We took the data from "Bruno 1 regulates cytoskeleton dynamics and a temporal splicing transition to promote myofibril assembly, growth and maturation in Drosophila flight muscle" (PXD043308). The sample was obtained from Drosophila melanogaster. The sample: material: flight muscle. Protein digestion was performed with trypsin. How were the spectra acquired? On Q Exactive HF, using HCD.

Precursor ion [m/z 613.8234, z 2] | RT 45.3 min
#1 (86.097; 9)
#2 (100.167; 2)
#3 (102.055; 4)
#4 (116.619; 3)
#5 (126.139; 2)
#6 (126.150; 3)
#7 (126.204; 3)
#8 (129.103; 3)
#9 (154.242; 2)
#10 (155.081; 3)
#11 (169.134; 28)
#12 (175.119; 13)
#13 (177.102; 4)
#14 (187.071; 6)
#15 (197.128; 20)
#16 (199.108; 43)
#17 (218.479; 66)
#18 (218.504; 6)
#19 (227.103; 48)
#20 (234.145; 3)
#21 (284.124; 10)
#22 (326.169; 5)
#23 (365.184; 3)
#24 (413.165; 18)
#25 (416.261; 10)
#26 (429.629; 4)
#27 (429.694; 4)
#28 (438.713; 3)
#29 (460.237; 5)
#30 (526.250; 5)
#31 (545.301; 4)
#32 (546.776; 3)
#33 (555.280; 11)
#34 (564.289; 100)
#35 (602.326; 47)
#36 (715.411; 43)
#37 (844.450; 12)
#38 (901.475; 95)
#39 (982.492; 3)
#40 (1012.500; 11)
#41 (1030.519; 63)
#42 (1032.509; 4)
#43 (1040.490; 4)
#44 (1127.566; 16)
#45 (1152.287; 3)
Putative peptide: VPEGELGEQLR (very strong, 99%)
Theoretical neutral mass: 1225.6303 Da; Error: +1.6 ppm; Backbone bonds with an ion: 9 of 10; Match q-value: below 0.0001; Taxon: Drosophila melanogaster; Order not shown by the fragments: Q9-L10
Fragment annotation: 564.289 -> y10++, 901.475 -> y8, 1030.519 -> y9, 227.103 -> internal-PE, 602.326 -> y5, 715.411 -> y6, 199.108 -> internal-PE-CO, 169.134 -> a2, 197.128 -> b2, 413.165 -> internal-PEGE, 1127.566 -> y10, 175.119 -> y1, 844.450 -> y7, 1012.500 -> y9-H2O, 555.280 -> y10-H2O++, 284.124 -> internal-PEG, 416.261 -> y3, 86.097 -> L/I immonium, 187.071 -> internal-EG, 326.169 -> b3, 526.250 -> internal-PEGEL, 545.301 -> y4, 102.055 -> E immonium, 365.184 -> b4-H2O